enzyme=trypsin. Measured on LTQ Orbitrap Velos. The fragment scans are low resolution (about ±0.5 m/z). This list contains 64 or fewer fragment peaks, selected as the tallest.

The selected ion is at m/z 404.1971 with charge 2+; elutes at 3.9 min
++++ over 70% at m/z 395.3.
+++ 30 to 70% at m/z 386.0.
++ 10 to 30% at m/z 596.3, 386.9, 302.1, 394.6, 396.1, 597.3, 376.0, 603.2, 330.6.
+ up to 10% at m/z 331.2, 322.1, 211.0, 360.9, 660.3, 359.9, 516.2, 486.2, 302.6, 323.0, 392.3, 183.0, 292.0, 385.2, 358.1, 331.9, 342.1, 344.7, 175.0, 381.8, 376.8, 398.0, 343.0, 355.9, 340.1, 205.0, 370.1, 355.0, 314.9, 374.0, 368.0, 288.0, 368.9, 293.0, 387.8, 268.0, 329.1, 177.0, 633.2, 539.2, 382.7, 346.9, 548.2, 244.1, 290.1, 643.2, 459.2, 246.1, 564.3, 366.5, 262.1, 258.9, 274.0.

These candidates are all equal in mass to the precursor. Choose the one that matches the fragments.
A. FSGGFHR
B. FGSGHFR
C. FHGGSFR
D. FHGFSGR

B fits best. Totals of matched b and y ions: 8 for A, 14 for B, 9 for C and 6 for D.

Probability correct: 0.99
Fragment annotation: 175.0: y1; 322.1: y2; 459.2: y3; 516.2: y4; 603.2: y5; 302.1: y5^2+; 660.3: y6; 330.6: y6^2+; 205.0: b2; 292.0: b3; 486.2: b5; 633.2: b6; 643.2: y6-NH3; 177.0: a2; 395.3: precursor-H2O^2+